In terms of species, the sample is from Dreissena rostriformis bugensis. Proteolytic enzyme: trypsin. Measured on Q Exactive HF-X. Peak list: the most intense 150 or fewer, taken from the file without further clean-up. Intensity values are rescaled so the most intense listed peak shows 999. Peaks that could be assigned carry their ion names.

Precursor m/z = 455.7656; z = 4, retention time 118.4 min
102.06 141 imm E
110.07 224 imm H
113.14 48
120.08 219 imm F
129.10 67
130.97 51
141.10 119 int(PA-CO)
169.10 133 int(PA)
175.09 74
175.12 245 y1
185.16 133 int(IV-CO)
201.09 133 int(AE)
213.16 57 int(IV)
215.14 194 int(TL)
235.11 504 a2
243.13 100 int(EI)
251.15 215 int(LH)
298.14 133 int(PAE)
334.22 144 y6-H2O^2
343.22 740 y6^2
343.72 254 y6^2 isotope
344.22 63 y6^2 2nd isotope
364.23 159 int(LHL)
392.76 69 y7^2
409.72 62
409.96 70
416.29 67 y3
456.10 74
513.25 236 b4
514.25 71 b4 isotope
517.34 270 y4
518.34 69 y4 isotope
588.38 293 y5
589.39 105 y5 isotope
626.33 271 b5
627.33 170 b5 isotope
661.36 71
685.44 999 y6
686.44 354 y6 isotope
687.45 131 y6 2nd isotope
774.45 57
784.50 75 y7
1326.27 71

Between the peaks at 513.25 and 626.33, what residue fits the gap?
They sit 113.08 apart, and that matches leucine or isoleucine (L/I) (residue mass 113.08).

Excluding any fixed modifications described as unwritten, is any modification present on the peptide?
No, none to report.

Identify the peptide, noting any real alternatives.
DFLHLPAEIVPATLKR
Reliability: high, 99%
Not ruled out: none

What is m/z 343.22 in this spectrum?
m/z: 343.22 | Ion: y6^2 | Description: the last 6 residues (PATLKR), charge 2+

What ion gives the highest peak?
The ion observed at m/z 685.44 is y6. It represents the last 6 residues (PATLKR), charge 1+.

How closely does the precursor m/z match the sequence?
Calc. m/z 455.7662, error -1.3 ppm.

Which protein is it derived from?
Plectin/eS10 N-terminal domain-containing protein (DPMN_001113, A0A9D4MJB4, Dreissena polymorpha), residues 78 to 93.